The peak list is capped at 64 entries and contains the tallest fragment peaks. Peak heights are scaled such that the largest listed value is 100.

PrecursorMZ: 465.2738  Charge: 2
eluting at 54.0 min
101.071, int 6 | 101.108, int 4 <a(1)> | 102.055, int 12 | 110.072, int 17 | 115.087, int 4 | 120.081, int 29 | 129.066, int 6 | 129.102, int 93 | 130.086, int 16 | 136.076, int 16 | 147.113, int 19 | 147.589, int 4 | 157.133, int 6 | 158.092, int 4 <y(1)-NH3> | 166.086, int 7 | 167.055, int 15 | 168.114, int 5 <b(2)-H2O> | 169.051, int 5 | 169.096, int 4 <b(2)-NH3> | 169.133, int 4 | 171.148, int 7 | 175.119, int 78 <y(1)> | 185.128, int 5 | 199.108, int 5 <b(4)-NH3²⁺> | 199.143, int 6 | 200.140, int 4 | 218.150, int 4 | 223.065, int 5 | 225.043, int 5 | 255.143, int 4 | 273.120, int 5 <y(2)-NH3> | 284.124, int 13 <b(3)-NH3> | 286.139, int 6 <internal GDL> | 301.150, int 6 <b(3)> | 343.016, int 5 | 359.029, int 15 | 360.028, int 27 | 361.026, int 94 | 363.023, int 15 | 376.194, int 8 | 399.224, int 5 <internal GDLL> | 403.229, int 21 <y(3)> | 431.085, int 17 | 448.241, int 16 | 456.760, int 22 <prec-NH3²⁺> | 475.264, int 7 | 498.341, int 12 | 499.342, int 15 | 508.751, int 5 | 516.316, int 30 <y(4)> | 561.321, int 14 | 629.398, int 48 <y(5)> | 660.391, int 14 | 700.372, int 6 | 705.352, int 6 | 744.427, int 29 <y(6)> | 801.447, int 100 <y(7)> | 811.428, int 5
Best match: KGDLLLN[Deamidated]R (99%)
PTMs: deamidation on N7
Chemical formula: C40H72N12O13
Precursor error: -1.2 ppm
Explained intensity: 40%
Cleavages seen: 6 of 7
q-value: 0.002
From protein: 26S proteasome non-ATPase regulatory subunit 6 (PSMD6, Q15008)
Observed mass: 928.533 Da
Stretches of unproven order: L6-N7

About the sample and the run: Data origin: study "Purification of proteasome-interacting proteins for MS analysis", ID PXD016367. This sample is of Homo sapiens origin. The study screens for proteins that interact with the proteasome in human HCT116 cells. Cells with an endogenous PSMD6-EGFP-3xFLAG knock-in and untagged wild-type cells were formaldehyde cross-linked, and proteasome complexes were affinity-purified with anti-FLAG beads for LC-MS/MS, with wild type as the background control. Conditions of this sample: strain: HCT116; material: cells; genotype: PSMD6-EGFP-3xFLAG knock-in (homozygous); treatment: formaldehyde cross-linking 0.2%; extract: anti-FLAG pull-down, FLAG peptide elution. Proteolytic enzyme: trypsin. The fragmentation method was HCD, and the measurements were made on Q Exactive.